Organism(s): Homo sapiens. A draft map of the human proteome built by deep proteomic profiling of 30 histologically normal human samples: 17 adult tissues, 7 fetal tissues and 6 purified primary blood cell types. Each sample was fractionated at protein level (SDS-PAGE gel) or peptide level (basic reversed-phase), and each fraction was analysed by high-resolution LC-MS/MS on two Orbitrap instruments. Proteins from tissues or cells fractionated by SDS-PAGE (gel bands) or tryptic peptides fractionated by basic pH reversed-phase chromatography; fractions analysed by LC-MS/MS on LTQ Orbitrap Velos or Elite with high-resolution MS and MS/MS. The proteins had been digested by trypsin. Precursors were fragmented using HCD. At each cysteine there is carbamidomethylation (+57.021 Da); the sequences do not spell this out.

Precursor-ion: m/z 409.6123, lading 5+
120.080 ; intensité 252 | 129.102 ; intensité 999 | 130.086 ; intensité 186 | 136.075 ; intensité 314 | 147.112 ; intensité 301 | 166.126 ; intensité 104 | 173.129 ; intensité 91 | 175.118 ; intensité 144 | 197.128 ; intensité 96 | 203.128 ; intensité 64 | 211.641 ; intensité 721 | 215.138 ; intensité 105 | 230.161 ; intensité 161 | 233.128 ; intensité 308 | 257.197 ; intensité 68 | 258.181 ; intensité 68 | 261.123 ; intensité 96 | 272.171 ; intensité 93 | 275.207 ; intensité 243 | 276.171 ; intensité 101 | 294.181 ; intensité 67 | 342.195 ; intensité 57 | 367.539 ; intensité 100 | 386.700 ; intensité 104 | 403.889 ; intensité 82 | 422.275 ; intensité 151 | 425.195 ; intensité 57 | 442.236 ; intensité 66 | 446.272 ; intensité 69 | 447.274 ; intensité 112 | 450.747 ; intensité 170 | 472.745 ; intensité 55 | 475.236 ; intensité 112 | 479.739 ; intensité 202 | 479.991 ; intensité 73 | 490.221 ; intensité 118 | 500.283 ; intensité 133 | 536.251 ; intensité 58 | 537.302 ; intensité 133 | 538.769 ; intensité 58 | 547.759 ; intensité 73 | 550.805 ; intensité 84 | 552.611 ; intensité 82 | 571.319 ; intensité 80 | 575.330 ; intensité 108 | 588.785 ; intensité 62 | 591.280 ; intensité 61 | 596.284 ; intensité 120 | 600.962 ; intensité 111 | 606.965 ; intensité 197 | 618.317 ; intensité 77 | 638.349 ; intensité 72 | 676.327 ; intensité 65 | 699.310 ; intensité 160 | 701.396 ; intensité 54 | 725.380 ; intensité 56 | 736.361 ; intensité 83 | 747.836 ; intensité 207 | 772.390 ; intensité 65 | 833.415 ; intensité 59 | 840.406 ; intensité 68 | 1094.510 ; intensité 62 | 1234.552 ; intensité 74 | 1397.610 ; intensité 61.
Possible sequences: {"KPYSSRLEKDDSTDFKK": "very strong, 99%"}
Modified residues: none; Monoisotopic mass: 2043.0273 Da; Precursor mass error: -1.1 ppm; Explained intensity: 47%; Residues whose order the peaks leave open: K1-P2, S4-D10
What each peak is:
120.080 ; intensité 252 (immonium F) | 129.102 ; intensité 999 (y1-H2O) | 130.086 ; intensité 186 (y1-NH3) | 136.075 ; intensité 314 (immonium Y) | 147.112 ; intensité 301 (y1) | 166.126 ; intensité 104 (unknown) | 173.129 ; intensité 91 (unknown) | 175.118 ; intensité 144 (unknown) | 197.128 ; intensité 96 (unknown) | 203.128 ; intensité 64 (y3-NH3++) | 211.641 ; intensité 721 (y3++) | 215.138 ; intensité 105 (unknown) | 230.161 ; intensité 161 (unknown) | 233.128 ; intensité 308 (unknown) | 257.197 ; intensité 68 (y2-H2O) | 258.181 ; intensité 68 (y2-NH3) | 261.123 ; intensité 96 (unknown) | 272.171 ; intensité 93 (unknown) | 275.207 ; intensité 243 (y2) | 276.171 ; intensité 101 (unknown) | 294.181 ; intensité 67 (unknown) | 342.195 ; intensité 57 (unknown) | 367.539 ; intensité 100 (unknown) | 386.700 ; intensité 104 (unknown) | 403.889 ; intensité 82 (unknown) | 422.275 ; intensité 151 (y3) | 425.195 ; intensité 57 (unknown) | 442.236 ; intensité 66 (unknown) | 446.272 ; intensité 69 (unknown) | 447.274 ; intensité 112 (unknown) | 450.747 ; intensité 170 (unknown) | 472.745 ; intensité 55 (b8-NH3++) | 475.236 ; intensité 112 (unknown) | 479.739 ; intensité 202 (unknown) | 479.991 ; intensité 73 (unknown) | 490.221 ; intensité 118 (unknown) | 500.283 ; intensité 133 (unknown) | 536.251 ; intensité 58 (unknown) | 537.302 ; intensité 133 (y4) | 538.769 ; intensité 58 (unknown) | 547.759 ; intensité 73 (unknown) | 550.805 ; intensité 84 (unknown) | 552.611 ; intensité 82 (y14+++) | 571.319 ; intensité 80 (unknown) | 575.330 ; intensité 108 (unknown) | 588.785 ; intensité 62 (unknown) | 591.280 ; intensité 61 (unknown) | 596.284 ; intensité 120 (unknown) | 600.962 ; intensité 111 (unknown) | 606.965 ; intensité 197 (y15+++) | 618.317 ; intensité 77 (unknown) | 638.349 ; intensité 72 (y5) | 676.327 ; intensité 65 (unknown) | 699.310 ; intensité 160 (unknown) | 701.396 ; intensité 54 (unknown) | 725.380 ; intensité 56 (y6) | 736.361 ; intensité 83 (unknown) | 747.836 ; intensité 207 (unknown) | 772.390 ; intensité 65 (unknown) | 833.415 ; intensité 59 (unknown) | 840.406 ; intensité 68 (y7) | 1094.510 ; intensité 62 (unknown) | 1234.552 ; intensité 74 (unknown) | 1397.610 ; intensité 61 (unknown).